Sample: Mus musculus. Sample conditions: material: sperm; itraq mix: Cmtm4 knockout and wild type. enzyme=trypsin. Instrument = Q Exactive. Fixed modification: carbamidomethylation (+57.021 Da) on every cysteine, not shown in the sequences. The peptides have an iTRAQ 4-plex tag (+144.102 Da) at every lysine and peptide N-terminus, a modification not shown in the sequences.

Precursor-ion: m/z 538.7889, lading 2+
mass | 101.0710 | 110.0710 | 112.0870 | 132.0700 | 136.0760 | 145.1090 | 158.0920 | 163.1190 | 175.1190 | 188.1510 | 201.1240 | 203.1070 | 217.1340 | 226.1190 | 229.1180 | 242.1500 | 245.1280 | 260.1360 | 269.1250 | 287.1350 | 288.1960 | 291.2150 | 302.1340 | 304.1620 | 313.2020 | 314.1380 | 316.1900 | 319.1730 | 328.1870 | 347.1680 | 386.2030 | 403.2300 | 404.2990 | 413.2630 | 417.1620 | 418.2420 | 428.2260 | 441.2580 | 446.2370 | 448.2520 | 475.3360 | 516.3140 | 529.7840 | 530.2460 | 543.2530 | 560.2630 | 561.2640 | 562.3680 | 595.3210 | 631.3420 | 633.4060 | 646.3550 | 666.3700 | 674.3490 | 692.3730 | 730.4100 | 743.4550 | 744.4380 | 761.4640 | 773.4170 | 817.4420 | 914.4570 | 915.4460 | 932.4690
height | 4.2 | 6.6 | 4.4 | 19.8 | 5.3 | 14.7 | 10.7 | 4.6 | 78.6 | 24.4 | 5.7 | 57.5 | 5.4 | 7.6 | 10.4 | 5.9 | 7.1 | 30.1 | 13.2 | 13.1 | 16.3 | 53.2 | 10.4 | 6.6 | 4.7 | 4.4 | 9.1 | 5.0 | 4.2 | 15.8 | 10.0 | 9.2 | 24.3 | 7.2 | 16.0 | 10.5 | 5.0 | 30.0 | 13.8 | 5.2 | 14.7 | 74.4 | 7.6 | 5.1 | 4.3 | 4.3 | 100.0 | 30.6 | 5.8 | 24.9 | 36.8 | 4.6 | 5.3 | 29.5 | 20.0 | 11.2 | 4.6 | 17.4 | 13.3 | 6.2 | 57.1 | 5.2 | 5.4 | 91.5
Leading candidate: DSVDIVER
Probability correct: 99%
Not ruled out: none
Chemical formula: C42[13C]3H77N12[15N]O17
Matched intensity: 49%
Backbone bonds with an ion: 7 of 7
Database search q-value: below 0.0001
Species: Mus musculus
Precursor neutral mass: 1075.563 Da
Order not fixed by the main ion series: none
Labelled peaks:
* 561.2640 = b4
* 175.1190 = y1
* 516.3140 = y4
* 817.4420 = y7
* 260.1360 = b1
* 674.3490 = b5
* 631.3420 = y5
* 347.1680 = b2
* 145.1090 = tag ion
* 446.2370 = b3
* 287.1350 = y2-NH3
* 730.4100 = y6
* 158.0920 = y1-NH3
* 418.2420 = a3
* 302.1340 = int(SVD)
* 229.1180 = int(DI)
* 386.2030 = y3-NH3
* 403.2300 = y3
* 529.7840 = parent-H2O^2
* 304.1620 = y2
* 773.4170 = b6
* 201.1240 = int(DI-CO)
* 319.1730 = a2
* 428.2260 = b3-H2O
* 646.3550 = a5
* 112.0870 = immonium R-NH3
* 543.2530 = b4-H2O
* 328.1870 = int(VDI)